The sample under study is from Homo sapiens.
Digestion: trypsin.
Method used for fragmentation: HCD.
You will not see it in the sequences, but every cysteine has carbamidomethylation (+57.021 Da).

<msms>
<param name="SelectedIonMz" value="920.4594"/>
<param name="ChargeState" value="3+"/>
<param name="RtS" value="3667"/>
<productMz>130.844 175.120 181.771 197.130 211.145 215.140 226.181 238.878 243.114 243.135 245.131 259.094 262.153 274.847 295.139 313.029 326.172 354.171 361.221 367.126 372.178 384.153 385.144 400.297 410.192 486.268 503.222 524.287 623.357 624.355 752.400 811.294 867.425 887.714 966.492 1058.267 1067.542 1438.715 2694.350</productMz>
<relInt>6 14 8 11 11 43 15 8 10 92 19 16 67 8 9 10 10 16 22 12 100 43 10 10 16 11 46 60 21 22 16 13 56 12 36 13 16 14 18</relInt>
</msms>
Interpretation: IEEIMPNGDPLLAGQNTVDEVYVSR
Assignment confidence: 90%
Chemical formula: C119H191N31O42S
Precursor mass error: +2.9 ppm
Matched intensity: 75%
Protein match: Signal transducer and activator of transcription 2 (STAT2, P52630)
Location: 812-836
Precursor neutral mass: 2758.356 Da
Annotation: 175.120 = y1; 262.153 = y2; 361.221 = y3; 524.287 = y4; 623.357 = y5; 752.400 = y6; 867.425 = y7; 966.492 = y8; 1067.542 = y9; 243.135 = b2; 372.178 = b3; 354.171 = b3-H2O; 215.140 = a2; 211.145 = int. PL; 245.131 = int. IM; 259.094 = int. EE; 326.172 = int. DPL; 384.153 = int. PNGD; 503.222 = int. EEIM